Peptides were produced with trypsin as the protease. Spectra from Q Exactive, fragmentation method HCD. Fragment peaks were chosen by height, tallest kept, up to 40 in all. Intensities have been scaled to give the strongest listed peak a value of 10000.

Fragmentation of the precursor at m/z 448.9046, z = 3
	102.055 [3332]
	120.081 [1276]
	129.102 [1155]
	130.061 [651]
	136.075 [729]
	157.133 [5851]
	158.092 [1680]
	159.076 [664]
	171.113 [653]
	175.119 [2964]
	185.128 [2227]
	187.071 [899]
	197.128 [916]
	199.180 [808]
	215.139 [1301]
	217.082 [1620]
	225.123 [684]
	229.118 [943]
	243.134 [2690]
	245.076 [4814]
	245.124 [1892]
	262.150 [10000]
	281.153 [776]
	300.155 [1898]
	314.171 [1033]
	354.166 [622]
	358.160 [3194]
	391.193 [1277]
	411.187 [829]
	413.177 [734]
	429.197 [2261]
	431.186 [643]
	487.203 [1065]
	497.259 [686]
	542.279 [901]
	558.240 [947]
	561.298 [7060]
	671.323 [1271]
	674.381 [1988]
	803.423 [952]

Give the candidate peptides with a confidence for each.
ALDELEILGESR (very strong, 99%)

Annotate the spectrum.
immonium E at 102.055, a_2 at 157.133, y_1-NH3 at 158.092, int(GE-CO) at 159.076, int(LG) at 171.113, y_1 at 175.119, b_2 at 185.128, int(GE) at 187.071, int(EL-CO) at 215.139, int(ES) at 217.082, int(EL-H2O) at 225.123, int(LD) at 229.118, int(EL) at 243.134, int(DE) at 245.076, y_2-NH3 at 245.124, y_2 at 262.150, y_5^2 at 281.153, b_3 at 300.155, int(LDE) at 358.160, y_3 at 391.193, b_4-H2O at 411.187, b_4 at 429.197, y_4-NH3 at 431.186, int(DELE) at 487.203, b_5 at 542.279, y_5 at 561.298, b_6 at 671.323, y_6 at 674.381, y_7 at 803.423